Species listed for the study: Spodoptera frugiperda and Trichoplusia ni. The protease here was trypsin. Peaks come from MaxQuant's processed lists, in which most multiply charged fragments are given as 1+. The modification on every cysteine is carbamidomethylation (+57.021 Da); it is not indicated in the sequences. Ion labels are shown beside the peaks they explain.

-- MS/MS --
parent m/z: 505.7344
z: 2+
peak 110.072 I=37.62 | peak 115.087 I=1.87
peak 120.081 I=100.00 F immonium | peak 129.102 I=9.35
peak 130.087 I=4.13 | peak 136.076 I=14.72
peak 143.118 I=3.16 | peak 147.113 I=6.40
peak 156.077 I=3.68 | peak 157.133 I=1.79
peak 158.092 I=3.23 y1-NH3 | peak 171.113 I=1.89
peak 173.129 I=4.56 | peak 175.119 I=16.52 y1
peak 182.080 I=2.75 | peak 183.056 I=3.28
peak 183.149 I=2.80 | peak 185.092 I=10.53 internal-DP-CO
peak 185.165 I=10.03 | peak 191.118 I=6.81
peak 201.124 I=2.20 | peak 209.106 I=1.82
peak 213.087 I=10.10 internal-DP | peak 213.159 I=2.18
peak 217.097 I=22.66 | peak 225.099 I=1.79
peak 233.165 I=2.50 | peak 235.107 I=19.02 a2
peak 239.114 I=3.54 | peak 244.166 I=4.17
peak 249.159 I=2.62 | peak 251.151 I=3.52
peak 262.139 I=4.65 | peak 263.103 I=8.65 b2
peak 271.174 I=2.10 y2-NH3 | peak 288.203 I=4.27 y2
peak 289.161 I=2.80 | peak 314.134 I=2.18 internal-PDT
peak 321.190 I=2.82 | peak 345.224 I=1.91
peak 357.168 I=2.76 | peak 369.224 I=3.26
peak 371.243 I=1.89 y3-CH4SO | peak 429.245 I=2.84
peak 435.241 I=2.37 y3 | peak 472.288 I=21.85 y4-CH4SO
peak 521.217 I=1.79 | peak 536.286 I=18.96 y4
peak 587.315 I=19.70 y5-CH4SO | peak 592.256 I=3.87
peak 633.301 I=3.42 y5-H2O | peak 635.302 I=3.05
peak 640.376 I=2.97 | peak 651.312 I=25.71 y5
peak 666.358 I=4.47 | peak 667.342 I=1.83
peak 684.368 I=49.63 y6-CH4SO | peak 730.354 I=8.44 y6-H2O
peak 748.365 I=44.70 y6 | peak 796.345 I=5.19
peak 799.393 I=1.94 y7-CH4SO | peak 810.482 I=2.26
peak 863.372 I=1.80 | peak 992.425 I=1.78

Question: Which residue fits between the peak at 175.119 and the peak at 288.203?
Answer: Here the gap is 113.084, a match for leucine or isoleucine (L/I) with its residue mass of 113.084.

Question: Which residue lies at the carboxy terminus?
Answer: Residue: arginine (R).

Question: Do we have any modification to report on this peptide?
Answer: Yes; oxidation on M6.

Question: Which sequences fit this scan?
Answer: FDPDTM[+15.9949]IR, 0.99

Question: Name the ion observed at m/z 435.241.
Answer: m/z 435.241 is assigned as y3, that is, the last 3 residues (MIR), charge 1+.

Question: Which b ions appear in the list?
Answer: b2.